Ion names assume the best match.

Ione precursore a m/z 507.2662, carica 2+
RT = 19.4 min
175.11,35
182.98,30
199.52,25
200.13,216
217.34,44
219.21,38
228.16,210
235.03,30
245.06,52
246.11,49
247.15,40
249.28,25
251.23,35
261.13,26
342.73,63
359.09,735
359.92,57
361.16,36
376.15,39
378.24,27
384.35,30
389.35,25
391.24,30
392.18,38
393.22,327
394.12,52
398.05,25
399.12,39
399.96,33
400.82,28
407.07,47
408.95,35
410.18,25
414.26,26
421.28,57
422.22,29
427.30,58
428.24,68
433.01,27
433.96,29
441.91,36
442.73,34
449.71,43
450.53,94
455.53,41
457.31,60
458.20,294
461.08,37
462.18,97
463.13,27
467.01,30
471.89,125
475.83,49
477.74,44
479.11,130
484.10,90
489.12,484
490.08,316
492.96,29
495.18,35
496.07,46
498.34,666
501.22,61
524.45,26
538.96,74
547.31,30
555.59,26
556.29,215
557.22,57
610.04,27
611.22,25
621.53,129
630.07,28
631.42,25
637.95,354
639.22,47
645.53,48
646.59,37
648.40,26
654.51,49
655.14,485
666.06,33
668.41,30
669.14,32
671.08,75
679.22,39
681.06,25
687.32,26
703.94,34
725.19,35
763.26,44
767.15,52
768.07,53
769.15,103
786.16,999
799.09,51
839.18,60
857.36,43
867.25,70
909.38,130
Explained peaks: 786.16 (y7); 359.09 (y3); 498.34 (precursor-18^2+); 655.14 (b6); 458.20 (y4); 200.13 (a2); 556.29 (b5); 228.16 (b2); 769.15 (y7-17); 450.53 (y8^2+); 867.25 (b8); 359.92 (y3 iso1)
Sequences that fit:
#1 NIDNVVPDK (98%)
Calculated mass: 1012.5189 Da
Error: -1.1 ppm
Bonds covered: 5 of 8
Observed mass: 1012.518 Da
Order taken from the database: D3-V5, P7-D8

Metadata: Digest: trypsin. Fragmentation by CID; spectra measured on Orbitrap Fusion Lumos. Low-resolution MS/MS; allow 0.5 m/z on fragment masses.